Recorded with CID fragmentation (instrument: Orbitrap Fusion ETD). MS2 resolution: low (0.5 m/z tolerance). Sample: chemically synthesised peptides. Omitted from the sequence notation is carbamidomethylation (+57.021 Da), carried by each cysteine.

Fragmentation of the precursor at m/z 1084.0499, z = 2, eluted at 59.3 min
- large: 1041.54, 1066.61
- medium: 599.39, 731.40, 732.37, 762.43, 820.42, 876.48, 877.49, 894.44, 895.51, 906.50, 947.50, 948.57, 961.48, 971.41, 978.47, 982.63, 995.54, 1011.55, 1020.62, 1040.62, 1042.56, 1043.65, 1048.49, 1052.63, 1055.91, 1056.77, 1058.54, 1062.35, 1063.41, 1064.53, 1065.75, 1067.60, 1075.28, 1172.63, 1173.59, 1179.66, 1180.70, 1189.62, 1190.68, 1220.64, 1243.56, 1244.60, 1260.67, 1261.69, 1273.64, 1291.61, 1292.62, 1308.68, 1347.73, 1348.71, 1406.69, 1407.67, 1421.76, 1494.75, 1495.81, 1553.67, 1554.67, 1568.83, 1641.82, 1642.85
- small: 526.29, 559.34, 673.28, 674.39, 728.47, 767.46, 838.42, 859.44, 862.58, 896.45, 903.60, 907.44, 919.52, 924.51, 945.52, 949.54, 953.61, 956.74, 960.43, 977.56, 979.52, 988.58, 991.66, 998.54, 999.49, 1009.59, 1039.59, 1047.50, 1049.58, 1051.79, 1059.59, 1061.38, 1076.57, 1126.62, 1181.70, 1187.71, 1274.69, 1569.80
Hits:
1. LAVGSSVFYAMFYGDLAEVK, highly likely, 90%
PTMs: none | Chemical formula: C102H151N21O29S | Precursor error: +6.7 ppm | Cleavages seen: 9 of 19 | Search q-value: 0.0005
Assignments: 559.34 [y5], 674.39 [y6], 731.40 [y7], 732.37 [y7 13C], 876.48 [y8-H2O], 894.44 [y8], 895.51 [y8 13C], 906.50 [b9-H2O], 907.44 [b9-H2O 13C], 924.51 [b9], 977.56 [b10-H2O], 995.54 [b10], 1041.54 [y9], 1042.56 [y9 13C], 1075.28 [precursor-H2O++], 1126.62 [b11], 1172.63 [y10], 1173.59 [y10 13C], 1243.56 [y11], 1244.60 [y11 13C], 1273.64 [b12], 1274.69 [b12 13C], 1406.69 [y12], 1407.67 [y12 13C], 1553.67 [y13], 1554.67 [y13 13C]